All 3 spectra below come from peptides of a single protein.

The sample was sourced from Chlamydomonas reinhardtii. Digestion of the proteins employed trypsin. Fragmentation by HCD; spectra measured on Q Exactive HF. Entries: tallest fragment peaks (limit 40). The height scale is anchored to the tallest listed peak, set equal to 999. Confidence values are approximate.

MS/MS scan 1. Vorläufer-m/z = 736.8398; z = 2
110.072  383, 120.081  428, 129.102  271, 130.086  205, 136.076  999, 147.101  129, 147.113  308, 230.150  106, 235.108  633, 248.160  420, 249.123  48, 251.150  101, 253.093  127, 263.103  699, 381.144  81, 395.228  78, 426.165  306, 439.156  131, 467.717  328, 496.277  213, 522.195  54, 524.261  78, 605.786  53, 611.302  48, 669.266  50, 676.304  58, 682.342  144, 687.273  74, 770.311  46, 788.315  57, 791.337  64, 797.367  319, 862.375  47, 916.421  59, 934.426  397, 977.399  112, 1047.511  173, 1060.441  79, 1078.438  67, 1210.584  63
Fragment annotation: 147.113 (y1 +K); 248.160 (y2 +T); 395.228 (y3 +F); 496.277 (y4 +T); 611.302 (y5 +D); 682.342 (y6 +A); 797.367 (y7 +D); 934.426 (y8 +H); 467.717 (y8^2); 1047.511 (y9 +L); 524.261 (y9^2); 1210.584 (y10 +Y); 605.786 (y10^2); 263.103 (b2 +DF); 426.165 (b3 +Y); 676.304 (b5 +LH); 791.337 (b6 +D); 862.375 (b7 +A); 977.399 (b8 +D); 1078.438 (b9 +T); 129.102 (y1-H2O); 130.086 (y1-NH3); 230.150 (y2-H2O); 916.421 (y8-H2O); 1060.441 (b9-H2O); 235.108 (a2); 249.123 (int(TF)); 251.150 (int(LH)); 253.093 (int(HD)); 439.156 (int(HDAD)); 110.072 (imm(H)); 120.081 (imm(F)); 136.076 (imm(Y))
Peptide: DFYLHDADTFTK
Certainty: 0.99
Close rivals: none in contention

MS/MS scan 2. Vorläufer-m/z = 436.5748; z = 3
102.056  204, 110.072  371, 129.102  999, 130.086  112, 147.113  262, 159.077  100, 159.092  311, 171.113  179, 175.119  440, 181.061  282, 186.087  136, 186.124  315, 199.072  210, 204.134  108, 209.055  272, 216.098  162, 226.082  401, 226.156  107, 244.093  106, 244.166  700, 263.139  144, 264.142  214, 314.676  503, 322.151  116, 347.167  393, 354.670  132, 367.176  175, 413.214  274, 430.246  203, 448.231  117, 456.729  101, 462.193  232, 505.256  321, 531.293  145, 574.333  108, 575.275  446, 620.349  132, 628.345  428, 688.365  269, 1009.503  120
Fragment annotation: 175.119 (y1 +R); 347.167 (y3 +GD); 462.193 (y4 +D); 575.275 (y5 +L); 688.365 (y6 +L); 413.214 (y7^2 +H); 456.729 (y8^2 +S); 1009.503 (y9 +P); 505.256 (y9^2); 171.113 (b2 +LG); 620.349 (b6); 322.151 (int(PSH)); 110.072 (imm(H))
Peptide: LGKPSHLLDGDR
Certainty: 0.99
Close rivals: none in contention

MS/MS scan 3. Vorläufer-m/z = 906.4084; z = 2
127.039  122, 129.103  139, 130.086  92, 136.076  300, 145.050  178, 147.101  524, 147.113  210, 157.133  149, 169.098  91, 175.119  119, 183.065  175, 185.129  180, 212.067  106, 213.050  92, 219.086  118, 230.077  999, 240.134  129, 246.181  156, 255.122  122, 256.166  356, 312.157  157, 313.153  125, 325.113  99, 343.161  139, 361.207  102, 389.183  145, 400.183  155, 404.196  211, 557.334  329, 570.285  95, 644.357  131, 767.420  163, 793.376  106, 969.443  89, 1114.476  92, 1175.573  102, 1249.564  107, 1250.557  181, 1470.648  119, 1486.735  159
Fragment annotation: 147.113 (y1 +K); 246.181 (y2 +V); 361.207 (y3 +D); 557.334 (y5 +PV); 644.357 (y6 +S); 1249.564 (y11); 230.077 (b2 +DN); 343.161 (b3 +L); 400.183 (b4 +G); 129.103 (y1-H2O); 130.086 (y1-NH3); 212.067 (b2-H2O); 213.050 (b2-NH3); 312.157 (int(PVD)); 136.076 (imm(Y))
Peptide: DNLGYTDEEMSPVDVK
Certainty: 0.99
Close rivals: none in contention

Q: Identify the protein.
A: RIB72 protein (CHLRE_02g091700v5, Q8LKK4).

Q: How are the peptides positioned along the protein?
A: LGKPSHLLDGDR (250-261), DFYLHDADTFTK (365-376), DNLGYTDEEMSPVDVK (381-396).

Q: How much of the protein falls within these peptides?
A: In residues: 40 of 635, or 6%.